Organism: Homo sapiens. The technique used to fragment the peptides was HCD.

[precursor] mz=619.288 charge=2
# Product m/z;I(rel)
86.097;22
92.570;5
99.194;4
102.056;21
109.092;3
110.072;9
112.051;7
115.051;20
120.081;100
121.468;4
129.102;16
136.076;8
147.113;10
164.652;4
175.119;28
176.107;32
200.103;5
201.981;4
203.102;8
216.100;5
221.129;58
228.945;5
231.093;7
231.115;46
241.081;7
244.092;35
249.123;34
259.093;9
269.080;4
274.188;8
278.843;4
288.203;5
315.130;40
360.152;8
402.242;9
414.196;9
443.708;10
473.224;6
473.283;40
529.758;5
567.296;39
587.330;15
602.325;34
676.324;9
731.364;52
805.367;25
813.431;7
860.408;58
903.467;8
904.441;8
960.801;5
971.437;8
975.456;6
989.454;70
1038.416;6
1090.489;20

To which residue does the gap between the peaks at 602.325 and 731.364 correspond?
Subtraction gives 129.039, which matches the residue mass of glutamate (E) (129.043).

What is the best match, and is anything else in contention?
FTEEEEAQVR [99%]

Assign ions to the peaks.
immonium E 102.056, immonium F 120.081, y1+ 175.119, int AQ 200.103, a2+ 221.129, b2-H2O+ 231.115, int EE-H2O 241.081, b2+ 249.123, int EE 259.093, y2+ 274.188, b3-H2O+ 360.152, y3+ 402.242, y4+ 473.283, y5+ 602.325, y6+ 731.364, y7+ 860.408, y8-H2O+ 971.437, y8+ 989.454, y9+ 1090.489

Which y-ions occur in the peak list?
y1, y2, y3, y4, y5, y6, y7, y8 and y9.

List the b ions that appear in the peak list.
b2.

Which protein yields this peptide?
S-phase kinase-associated protein 1 (SKP1, P63208), residues 145 to 154.

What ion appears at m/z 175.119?
The m/z 175.119 peak is y1+, meaning the last residue (R), charge 1+.